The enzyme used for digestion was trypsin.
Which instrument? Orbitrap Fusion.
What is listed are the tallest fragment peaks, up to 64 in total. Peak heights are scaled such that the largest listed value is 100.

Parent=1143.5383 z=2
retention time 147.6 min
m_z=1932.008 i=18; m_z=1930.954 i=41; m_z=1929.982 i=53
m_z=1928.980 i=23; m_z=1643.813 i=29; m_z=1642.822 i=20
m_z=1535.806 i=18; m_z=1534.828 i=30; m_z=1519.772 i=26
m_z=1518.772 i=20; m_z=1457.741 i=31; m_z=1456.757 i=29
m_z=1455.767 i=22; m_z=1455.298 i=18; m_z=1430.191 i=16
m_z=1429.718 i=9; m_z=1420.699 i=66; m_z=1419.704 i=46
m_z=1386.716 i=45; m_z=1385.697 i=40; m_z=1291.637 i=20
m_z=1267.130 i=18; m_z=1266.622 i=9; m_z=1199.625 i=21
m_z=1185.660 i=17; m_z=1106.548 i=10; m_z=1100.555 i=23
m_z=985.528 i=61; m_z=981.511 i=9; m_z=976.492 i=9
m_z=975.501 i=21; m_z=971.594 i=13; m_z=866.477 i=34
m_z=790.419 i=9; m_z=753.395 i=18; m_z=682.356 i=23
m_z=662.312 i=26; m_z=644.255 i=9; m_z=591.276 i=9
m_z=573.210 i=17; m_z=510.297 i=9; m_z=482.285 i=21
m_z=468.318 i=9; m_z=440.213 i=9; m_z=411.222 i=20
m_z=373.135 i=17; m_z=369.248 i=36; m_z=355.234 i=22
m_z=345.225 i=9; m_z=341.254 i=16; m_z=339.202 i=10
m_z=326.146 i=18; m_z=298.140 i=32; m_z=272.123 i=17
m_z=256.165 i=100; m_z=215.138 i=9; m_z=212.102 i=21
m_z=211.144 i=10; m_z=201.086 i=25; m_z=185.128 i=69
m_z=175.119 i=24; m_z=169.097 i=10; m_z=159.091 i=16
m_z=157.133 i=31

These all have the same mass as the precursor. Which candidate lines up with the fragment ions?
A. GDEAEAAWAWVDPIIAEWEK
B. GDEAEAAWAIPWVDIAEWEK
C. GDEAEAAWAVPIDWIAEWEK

Answer: A
Series b and y, matched ions: 11 for A, 8 for B and 8 for C.

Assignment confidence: 99%
Peak annotations:
| m/z | ion |
|---|---|
| 159.091 | imm. W |
| 373.135 | b4 |
| 573.210 | b6 |
| 591.276 | y4 |
| 644.255 | b7 |
| 662.312 | y5 |
| 985.528 | y8 |
| 1100.555 | y9 |
| 1199.625 | y10 |
| 1385.697 | y11 |
| 1456.757 | y12 |
| 1642.822 | y13 |
| 1643.813 | y13 13C |
Likely interfering peptide: AIALVTPNNPGGVEYPAELVGAFYDLAAEHGLR, charge 3, m/z 1142.26; its peaks: y1 175.119, b2 185.128, b3 256.165, y3 345.225, b4 369.248, b5 468.318, y4 482.285, y6 682.356, y7 753.395, y8 866.477, y9 981.511, y11 1291.637, y13 1419.704, y14 1518.772, y18 1928.980